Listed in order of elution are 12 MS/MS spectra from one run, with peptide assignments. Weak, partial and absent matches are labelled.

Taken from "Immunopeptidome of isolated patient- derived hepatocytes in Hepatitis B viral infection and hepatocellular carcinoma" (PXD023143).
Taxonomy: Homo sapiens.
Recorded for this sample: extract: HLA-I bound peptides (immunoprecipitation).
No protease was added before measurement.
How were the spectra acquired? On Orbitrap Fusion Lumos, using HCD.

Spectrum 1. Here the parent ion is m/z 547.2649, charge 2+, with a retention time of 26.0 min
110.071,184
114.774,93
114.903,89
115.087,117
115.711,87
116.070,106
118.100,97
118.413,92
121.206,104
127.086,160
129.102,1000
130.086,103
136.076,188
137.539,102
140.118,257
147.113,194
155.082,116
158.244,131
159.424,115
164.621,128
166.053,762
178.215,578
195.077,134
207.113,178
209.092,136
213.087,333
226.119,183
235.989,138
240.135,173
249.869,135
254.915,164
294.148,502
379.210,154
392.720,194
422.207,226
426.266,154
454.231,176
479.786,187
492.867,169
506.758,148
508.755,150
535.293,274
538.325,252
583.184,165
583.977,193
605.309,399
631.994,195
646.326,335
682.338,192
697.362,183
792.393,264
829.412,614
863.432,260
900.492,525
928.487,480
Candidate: ETAEQLQKM[Oxidation]
Confidence in the match: 0.95
Mods: oxidation on M9 | Precursor error: +2.9 ppm | Explained intensity: 27% | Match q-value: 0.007 | Protein match: Protein mono-ADP-ribosyltransferase PARP4 (PARP4, Q9UKK3) | Precursor neutral mass: 1092.515 Da
Annotation: {"y(1)": 166.053, "b(2)-H2O": 213.087, "y(2)": 294.148, "y(3)": 422.207, "y(4)": 535.293, "y(5)-NH3": 646.326, "y(6)": 792.393, "y(7)": 863.432, "b(8)": 928.487}

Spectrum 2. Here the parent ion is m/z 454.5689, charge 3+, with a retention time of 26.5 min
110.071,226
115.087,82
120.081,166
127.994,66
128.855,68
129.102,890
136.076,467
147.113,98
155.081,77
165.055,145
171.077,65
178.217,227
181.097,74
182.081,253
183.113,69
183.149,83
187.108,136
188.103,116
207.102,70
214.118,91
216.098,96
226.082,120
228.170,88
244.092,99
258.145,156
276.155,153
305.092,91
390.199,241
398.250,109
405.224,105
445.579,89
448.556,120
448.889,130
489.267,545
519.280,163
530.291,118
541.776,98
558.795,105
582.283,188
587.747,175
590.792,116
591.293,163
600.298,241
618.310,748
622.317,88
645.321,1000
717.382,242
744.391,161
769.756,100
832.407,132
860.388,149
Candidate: unknown
Precursor neutral mass: 1360.685 Da

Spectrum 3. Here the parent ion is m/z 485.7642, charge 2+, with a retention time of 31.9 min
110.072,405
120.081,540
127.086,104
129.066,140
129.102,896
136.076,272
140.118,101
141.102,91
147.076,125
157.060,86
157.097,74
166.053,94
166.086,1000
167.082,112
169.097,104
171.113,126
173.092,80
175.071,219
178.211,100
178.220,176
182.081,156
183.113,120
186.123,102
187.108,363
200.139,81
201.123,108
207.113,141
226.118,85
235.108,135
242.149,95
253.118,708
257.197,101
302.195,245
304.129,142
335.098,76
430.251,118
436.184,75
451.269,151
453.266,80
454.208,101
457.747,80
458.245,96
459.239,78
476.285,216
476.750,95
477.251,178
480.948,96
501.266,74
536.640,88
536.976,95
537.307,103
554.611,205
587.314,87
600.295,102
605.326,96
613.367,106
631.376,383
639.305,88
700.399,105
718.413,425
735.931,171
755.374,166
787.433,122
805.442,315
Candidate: KKSSSISSF
Confidence in the match: 0.80
Precursor neutral mass: 969.514 Da
Annotation: {"imm(F)": 120.081, "y(1)": 166.086, "y(2)-H2O": 235.108, "y(2)": 253.118, "b(2)": 257.197, "precursor-NH3 2+": 477.251, "b(5)-NH3": 501.266, "b(6)-H2O": 613.367, "b(6)": 631.376, "b(7)-H2O": 700.399, "b(7)": 718.413, "b(8)-H2O": 787.433, "b(8)": 805.442}

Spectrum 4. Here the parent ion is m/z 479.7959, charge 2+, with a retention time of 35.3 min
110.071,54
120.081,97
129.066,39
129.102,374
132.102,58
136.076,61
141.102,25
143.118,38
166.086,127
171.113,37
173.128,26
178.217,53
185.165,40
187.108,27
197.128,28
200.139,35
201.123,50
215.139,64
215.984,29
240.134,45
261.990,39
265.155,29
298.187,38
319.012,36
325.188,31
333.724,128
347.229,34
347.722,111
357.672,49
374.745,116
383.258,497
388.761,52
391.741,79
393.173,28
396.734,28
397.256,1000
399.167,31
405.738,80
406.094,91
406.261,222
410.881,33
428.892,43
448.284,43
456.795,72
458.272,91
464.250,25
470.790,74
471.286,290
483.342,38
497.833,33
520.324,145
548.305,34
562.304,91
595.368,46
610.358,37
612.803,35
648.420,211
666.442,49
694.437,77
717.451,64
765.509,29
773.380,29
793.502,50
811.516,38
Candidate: [Gln->pyro-Glu]-QAKKRVVF
Confidence in the match: 0.95
Mods: cyclisation to pyroglutamate on the N-terminus | Precursor error: +1.3 ppm | Explained intensity: 44% | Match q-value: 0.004 | Protein match: Protein phosphatase 1 regulatory subunit 3C (PPP1R3C, Q9UQK1) | Precursor neutral mass: 957.577 Da
Annotation: {"imm(F)": 120.081, "y(1)": 166.086, "AK internal": 200.139, "y(2)": 265.155, "b(5) 2+": 298.187, "b(6) 2+": 347.722, "y(6) 2+": 388.761, "b(7) 2+": 397.256, "precursor-H2O 2+": 470.790, "precursor-NH3 2+": 471.286, "KRVV internal": 483.342, "y(4)": 520.324, "b(5)": 595.368, "y(5)": 648.420, "a(6)": 666.442, "b(6)": 694.437, "a(7)": 765.509, "b(7)": 793.502}

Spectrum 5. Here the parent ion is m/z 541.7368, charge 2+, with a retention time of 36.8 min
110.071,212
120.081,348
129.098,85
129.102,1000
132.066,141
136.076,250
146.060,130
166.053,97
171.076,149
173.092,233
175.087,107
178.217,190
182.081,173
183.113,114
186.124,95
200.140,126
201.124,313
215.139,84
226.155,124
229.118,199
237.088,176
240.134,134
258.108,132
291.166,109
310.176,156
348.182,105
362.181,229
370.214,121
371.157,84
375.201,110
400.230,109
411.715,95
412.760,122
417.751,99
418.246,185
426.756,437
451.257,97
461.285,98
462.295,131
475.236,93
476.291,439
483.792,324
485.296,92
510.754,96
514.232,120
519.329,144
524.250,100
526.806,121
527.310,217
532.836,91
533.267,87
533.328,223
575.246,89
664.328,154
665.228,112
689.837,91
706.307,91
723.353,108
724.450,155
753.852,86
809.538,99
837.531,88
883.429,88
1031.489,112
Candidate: unknown
Precursor neutral mass: 1081.459 Da

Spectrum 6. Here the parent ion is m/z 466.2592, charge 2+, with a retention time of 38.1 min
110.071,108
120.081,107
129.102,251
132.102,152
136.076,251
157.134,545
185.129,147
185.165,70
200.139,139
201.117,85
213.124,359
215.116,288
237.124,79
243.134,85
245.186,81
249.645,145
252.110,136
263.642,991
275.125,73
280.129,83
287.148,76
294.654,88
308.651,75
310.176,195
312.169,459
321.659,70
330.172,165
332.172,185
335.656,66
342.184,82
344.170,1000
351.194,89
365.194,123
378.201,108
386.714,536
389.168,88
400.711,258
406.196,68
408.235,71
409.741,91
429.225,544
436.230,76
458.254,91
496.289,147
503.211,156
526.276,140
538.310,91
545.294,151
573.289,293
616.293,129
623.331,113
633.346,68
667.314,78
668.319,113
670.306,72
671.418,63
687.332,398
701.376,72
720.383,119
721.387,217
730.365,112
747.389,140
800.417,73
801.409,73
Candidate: ALNHHNLL
Confidence in the match: 0.95
Mods: none | Precursor error: +0.3 ppm | Explained intensity: 38% | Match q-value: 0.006 | Precursor neutral mass: 930.504 Da
Annotation: {"imm(H)": 110.071, "y(1)": 132.102, "a(2)": 157.134, "b(2)": 185.129, "y(2)": 245.186, "b(5) 2+": 287.148, "b(6)-NH3 2+": 335.656, "b(6) 2+": 344.170, "LNH internal": 365.194, "NHH internal": 389.168, "b(7) 2+": 400.711, "a(4)": 408.235, "b(4)": 436.230, "y(4)": 496.289, "NHHN internal": 503.211, "a(5)": 545.294, "b(5)": 573.289, "y(5)": 633.346, "b(6)-NH3": 670.306, "b(6)": 687.332, "y(6)-NH3": 730.365, "y(6)": 747.389, "b(7)": 800.417}

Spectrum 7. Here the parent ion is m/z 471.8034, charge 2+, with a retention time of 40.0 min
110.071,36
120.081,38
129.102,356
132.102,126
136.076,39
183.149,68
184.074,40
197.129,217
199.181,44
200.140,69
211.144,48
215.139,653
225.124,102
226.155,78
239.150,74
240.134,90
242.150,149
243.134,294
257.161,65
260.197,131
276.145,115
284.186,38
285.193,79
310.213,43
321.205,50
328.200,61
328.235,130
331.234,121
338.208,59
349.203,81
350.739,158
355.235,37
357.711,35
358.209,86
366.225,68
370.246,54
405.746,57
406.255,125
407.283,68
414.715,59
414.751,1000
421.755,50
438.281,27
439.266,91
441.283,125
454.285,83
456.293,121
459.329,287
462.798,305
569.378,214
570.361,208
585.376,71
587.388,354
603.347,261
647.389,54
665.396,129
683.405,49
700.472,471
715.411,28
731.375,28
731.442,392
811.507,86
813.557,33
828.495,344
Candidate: ELIQKAKL
Confidence in the match: 0.98
Mods: none | Precursor error: +1.4 ppm | Explained intensity: 50% | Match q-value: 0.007 | Protein match: 14-3-3 protein theta (YWHAQ, P27348) | Precursor neutral mass: 941.592 Da
Annotation: {"y(1)": 132.102, "KA internal": 200.140, "a(2)": 215.139, "b(2)-H2O": 225.124, "IQ internal": 242.150, "b(2)": 243.134, "QK internal": 257.161, "y(2)": 260.197, "QKA internal": 328.200, "KAK internal": 328.235, "y(3)": 331.234, "b(3)-H2O": 338.208, "y(6) 2+": 350.739, "LIQ internal": 355.235, "IQK internal": 370.246, "b(7) 2+": 406.255, "y(7) 2+": 407.283, "IQKA internal": 441.283, "QKAK internal": 456.293, "y(4)": 459.329, "precursor-H2O 2+": 462.798, "y(5)-NH3": 570.361, "y(5)": 587.388, "b(6)-H2O": 665.396, "b(6)": 683.405, "y(6)": 700.472, "b(7)": 811.507, "y(7)": 813.557}

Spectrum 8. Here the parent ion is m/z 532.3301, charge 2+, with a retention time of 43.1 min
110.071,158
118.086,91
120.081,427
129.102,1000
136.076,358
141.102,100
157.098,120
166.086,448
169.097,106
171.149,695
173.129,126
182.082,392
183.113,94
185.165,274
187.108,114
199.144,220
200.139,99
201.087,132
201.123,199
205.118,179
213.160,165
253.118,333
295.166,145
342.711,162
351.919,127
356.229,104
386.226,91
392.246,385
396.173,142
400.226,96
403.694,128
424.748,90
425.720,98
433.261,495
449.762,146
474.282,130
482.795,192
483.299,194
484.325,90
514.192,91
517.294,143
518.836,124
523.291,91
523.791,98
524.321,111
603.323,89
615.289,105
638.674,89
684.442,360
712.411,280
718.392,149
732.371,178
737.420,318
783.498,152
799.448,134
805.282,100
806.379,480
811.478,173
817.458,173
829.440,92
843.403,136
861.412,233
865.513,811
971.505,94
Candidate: VVKNKISLY
Confidence in the match: 0.85
Mods: none | Precursor error: +1.8 ppm | Explained intensity: 31% | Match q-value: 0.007 | Protein match: Flavin-containing monooxygenase 5 (FMO5, P49326) | Precursor neutral mass: 1062.646 Da
Annotation: {"imm(Y)": 136.076, "a(2)": 171.149, "y(1)": 182.082, "b(2)": 199.144, "y(2)": 295.166, "NKI internal": 356.229, "y(7)-NH3 2+": 424.748, "y(7) 2+": 433.261, "y(8)-NH3 2+": 474.282, "y(8) 2+": 482.795, "y(8) 2+ isotope": 483.299, "KNKI internal": 484.325, "y(6)": 737.420, "y(7)": 865.513}

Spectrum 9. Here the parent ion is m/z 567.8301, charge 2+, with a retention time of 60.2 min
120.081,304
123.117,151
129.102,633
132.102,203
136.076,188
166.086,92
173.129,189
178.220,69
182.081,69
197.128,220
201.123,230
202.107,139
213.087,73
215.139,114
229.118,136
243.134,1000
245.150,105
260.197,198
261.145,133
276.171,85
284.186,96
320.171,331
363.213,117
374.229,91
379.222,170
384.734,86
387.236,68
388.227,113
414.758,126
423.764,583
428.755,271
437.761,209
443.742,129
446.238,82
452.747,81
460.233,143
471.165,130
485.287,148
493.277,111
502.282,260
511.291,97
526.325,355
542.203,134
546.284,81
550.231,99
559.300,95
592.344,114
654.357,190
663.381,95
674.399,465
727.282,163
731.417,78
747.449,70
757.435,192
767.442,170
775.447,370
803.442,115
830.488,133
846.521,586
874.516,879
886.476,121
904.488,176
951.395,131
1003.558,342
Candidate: KFRVLETEL
Confidence in the match: 0.60
Precursor neutral mass: 1133.646 Da
Annotation: {"imm(F)": 120.081, "y(1)": 132.102, "y(2)-H2O": 243.134, "y(2)": 261.145, "b(2)": 276.171, "b(6) 2+": 387.236, "b(7)-H2O 2+": 428.755, "b(7) 2+": 437.761, "b(8)-H2O 2+": 493.277, "b(8) 2+": 502.282, "a(7)": 846.521, "b(7)": 874.516, "b(8)": 1003.558}

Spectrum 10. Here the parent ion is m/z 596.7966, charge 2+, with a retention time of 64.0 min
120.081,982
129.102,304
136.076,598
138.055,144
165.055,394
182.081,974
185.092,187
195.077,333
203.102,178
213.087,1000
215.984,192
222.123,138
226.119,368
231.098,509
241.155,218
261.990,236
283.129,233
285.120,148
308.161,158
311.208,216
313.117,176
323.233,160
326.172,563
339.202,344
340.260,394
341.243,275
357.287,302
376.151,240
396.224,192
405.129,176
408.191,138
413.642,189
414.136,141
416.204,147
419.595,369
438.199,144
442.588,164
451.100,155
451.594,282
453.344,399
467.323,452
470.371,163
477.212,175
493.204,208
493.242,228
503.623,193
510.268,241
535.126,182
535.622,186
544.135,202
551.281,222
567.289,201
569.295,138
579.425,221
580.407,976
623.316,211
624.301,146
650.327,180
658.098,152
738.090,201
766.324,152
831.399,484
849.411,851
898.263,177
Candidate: ETIPGALGNGTY
Confidence in the match: 0.90
Mods: none | Precursor error: +1.2 ppm | Explained intensity: 38% | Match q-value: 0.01 | Protein match: Hepatic sodium/bile acid cotransporter (SLC10A1, Q14973) | Precursor neutral mass: 1191.579 Da
Annotation: {"imm(Y)": 136.076, "y(1)": 182.081, "a(2)": 203.102, "b(2)-H2O": 213.087, "PGA internal": 226.119, "b(2)": 231.098, "y(2)": 283.129, "b(3)-H2O": 326.172, "IPGA internal": 339.202, "PGALG internal": 396.224, "y(5)-H2O": 493.204, "PGALGN internal": 510.268, "b(6)-H2O": 551.281, "b(6)": 569.295, "y(6)": 624.301, "y(9)-H2O": 831.399, "y(9)": 849.411}

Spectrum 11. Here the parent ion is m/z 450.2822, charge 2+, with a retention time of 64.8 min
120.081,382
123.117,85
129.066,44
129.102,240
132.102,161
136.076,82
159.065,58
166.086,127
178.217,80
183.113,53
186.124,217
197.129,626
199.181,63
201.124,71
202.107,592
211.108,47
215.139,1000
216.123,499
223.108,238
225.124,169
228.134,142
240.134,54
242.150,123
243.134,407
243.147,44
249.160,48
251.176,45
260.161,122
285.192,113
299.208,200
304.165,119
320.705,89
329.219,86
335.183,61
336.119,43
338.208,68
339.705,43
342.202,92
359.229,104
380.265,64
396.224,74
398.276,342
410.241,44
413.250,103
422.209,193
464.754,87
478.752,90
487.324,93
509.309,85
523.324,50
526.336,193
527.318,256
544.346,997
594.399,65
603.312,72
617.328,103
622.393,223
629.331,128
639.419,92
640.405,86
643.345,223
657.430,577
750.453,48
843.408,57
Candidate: ELLGKVQL
Confidence in the match: 0.98
Mods: none | Precursor error: +1.2 ppm | Explained intensity: 52% | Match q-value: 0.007 | Protein match: Extended synaptotagmin-1 (ESYT1, Q9BSJ8) | Precursor neutral mass: 898.550 Da
Annotation: {"y(1)": 132.102, "GK internal": 186.124, "a(2)": 215.139, "b(2)-H2O": 225.124, "VQ internal": 228.134, "y(2)-H2O": 242.150, "b(2)": 243.134, "y(2)": 260.161, "GKV internal": 285.192, "LGK internal": 299.208, "b(6) 2+": 320.705, "y(6) 2+": 329.219, "b(3)-H2O": 338.208, "y(3)-NH3": 342.202, "y(3)": 359.229, "LGKV internal": 398.276, "GKVQ internal": 413.250, "y(4)": 487.324, "b(5)-H2O": 523.324, "y(5)-NH3": 527.318, "y(5)": 544.346, "b(6)-H2O": 622.393, "b(6)": 640.405, "y(6)": 657.430, "b(7)-H2O": 750.453}

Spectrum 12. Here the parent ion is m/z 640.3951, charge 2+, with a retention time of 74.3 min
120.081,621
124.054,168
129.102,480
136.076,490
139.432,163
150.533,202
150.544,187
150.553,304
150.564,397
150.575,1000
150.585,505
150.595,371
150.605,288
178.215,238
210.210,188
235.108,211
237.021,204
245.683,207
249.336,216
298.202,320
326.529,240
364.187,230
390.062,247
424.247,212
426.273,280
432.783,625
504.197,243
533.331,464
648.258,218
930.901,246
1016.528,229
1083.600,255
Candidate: unknown
Precursor neutral mass: 1278.776 Da